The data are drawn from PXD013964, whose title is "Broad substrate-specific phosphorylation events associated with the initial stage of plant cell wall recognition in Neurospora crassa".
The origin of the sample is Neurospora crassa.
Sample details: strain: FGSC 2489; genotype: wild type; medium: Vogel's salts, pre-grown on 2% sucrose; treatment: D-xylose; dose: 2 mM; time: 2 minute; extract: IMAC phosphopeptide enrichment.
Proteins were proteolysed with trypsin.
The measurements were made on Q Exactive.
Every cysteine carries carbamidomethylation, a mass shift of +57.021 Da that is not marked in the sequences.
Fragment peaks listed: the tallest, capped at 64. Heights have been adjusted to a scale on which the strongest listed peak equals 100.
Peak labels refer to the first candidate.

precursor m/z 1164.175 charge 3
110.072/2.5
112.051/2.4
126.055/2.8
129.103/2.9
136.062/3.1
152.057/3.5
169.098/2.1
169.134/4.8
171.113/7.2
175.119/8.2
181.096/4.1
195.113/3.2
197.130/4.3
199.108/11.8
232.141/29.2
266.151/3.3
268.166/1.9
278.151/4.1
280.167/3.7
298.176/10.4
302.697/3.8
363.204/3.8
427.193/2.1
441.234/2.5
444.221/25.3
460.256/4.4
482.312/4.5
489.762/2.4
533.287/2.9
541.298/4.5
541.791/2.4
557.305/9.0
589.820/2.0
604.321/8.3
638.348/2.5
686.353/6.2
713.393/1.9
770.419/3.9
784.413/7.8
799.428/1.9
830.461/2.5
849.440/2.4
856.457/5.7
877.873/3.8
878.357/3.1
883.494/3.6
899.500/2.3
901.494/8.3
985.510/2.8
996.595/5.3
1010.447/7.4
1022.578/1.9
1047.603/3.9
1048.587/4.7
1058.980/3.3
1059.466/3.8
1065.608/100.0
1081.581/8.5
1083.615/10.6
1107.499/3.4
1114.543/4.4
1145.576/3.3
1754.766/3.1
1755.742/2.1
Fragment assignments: 175.119 (y1); 232.141 (y2); 444.221 (y4); 557.305 (y5); 686.353 (y6); 799.428 (y7); 856.457 (y8); 985.510 (y9); 1114.543 (y10); 199.108 (b2); 298.176 (b3); 830.461 (b8); 901.494 (b9); 427.193 (y4-NH3); 1754.766 (y16-H3PO4); 877.873 (y16-H3PO4(2+)); 1010.447 (y19-H3PO4(2+)); 1058.980 (y20-H3PO4(2+)); 1107.499 (y21-H3PO4(2+)); 181.096 (b2-H2O); 280.167 (b3-H2O); 883.494 (b9-H2O); 1081.581 (b11-H3PO4); 541.298 (b11-H3PO4(2+)); 589.820 (b12-H3PO4(2+)); 638.348 (b13-H3PO4(2+)); 171.113 (a2); 169.098 (internal AP); 169.134 (internal PV-CO); 195.113 (internal PP); 197.130 (internal PV); 266.151 (internal PPA); 268.166 (internal PVA); 363.204 (internal PPPA); 460.256 (internal PPPPA); 533.287 (internal PVAQH); 604.321 (internal PVAQHA); 110.072 (imm(H))
ID: TPVPVAQHAPT[+79.9663]PPPPAPES[+79.9663]DDDEEGIEIPDGR
Probability correct: 99%
Competing matches: none found
Modified residues: phosphorylation on T11 and phosphorylation on S19
Molecular formula: C144H222N38O59P2
Backbone bonds with an ion: 13 of 31
Protein match: Diploid state maintenance protein chpA (NCU03087, V5IRK3)
Position in protein: 95-126
Observed mass: 3489.503 Da